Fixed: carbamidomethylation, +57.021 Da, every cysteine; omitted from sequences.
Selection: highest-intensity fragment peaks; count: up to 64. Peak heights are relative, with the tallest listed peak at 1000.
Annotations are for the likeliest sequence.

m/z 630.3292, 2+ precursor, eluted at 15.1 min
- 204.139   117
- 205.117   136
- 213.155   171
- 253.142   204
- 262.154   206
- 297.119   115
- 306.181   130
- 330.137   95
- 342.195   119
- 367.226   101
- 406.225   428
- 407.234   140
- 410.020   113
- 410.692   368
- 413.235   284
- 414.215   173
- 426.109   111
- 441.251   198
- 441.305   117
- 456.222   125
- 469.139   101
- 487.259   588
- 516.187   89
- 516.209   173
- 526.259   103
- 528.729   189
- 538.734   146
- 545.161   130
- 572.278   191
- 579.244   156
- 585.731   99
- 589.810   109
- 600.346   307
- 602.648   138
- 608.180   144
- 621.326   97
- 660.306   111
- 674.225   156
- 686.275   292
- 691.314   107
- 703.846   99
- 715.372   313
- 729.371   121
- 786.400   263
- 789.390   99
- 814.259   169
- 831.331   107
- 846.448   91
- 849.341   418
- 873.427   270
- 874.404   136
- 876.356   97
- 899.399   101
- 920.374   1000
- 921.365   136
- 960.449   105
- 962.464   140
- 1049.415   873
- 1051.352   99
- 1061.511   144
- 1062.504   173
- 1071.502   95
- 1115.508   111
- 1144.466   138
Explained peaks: 262.154 (y2) | 487.259 (y4) | 600.346 (y5) | 715.372 (y6) | 786.400 (y7) | 873.427 (y8) | 960.449 (y9) | 1061.511 (y10) | 660.306 (b7) | 572.278 (y11-NH3^2) | 621.326 (precursor-H2O^2)
Peptide call: VVTSSADIPQSR 99%
PTMs: none; Formula: C52H90N16O20; Calculated monoisotopic mass: 1258.6517 Da; Error: -6.3 ppm; Bond coverage: 8 of 11; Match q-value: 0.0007; Protein's organism: Rattus norvegicus; Precursor neutral mass: 1258.644 Da; Residues whose order the peaks leave open: P9-Q10, S11-R12

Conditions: Organism of origin: Rattus norvegicus. Recorded for this sample: material: primary oligodendrocyte culture cells; treatment: anti-PAK1 immunoprecipitation; time: 4 days in vitro; extract: PAK1 immunoprecipitate, in-gel trypsin digest. Proteins were proteolysed with trypsin. Recorded on timsTOF Pro.